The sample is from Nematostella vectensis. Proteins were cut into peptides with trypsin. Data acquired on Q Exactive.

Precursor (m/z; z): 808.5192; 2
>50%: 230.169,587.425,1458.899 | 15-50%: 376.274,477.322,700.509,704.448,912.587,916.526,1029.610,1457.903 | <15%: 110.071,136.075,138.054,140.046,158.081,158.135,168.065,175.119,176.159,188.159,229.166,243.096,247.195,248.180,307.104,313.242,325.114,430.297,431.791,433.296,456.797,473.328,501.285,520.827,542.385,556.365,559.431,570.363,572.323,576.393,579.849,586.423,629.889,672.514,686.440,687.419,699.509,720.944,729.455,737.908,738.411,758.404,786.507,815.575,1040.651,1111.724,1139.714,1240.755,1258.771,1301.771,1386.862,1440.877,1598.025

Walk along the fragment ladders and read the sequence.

The precursor appears at m/z 808.5192 with charge 2+; its neutral mass is 1615.024 Da.

The y-ion series, read from the C-terminus, with a start of 19.018 (water plus a proton):
y1 376.274: +357.256 = K(+229.16)
y2 477.322: +101.048 = T
y3 576.393: +99.071 = V
y4 704.448: +128.055 = Q
y6 916.526: +212.078 = possibly D + P
y7 1029.610: +113.084 = L/I
From the last y ion to the intact peptide (MH+): 586.42 = K(+229.16) with the terminal +229.16

Here is the b series, read from the N-terminus and starting from a proton (1.007):
b1 587.425: +586.418 = K(+229.16) with the terminal +229.16
b2 700.509: +113.084 = L/I
b4 912.587: +212.078 = possibly D + P
b5 1040.651: +128.064 = Q
b6 1139.714: +99.063 = V
b7 1240.755: +101.041 = T
The last b ion falls 357.27 short of MH+ minus water, which corresponds to K(+229.16)

These singly charged ions give only part of the sequence: (+229.16)-K(+229.16)L{212.078}QVTK(+229.16). L stands for leucine or isoleucine, which have the same mass.

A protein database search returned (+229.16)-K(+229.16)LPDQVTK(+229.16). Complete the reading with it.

PD weighs 212.080, for the gap of 212.078.
Its calculated mass is 1615.028 Da, and the precursor gives 1615.024.

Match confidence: 99%
Labelled peaks: y1 376.274, y2 477.322, y3 576.393, y4 704.448, y6 916.526, y7 1029.610, b1 587.425, b2 700.509, b4 912.587, b4++ 456.797, b5 1040.651, b5++ 520.827, b6 1139.714, b6++ 570.363, b7 1240.755, y4-H2O 686.440, y4-NH3 687.419, a1 559.431, a2 672.514, a6 1111.724, tag ion 230.169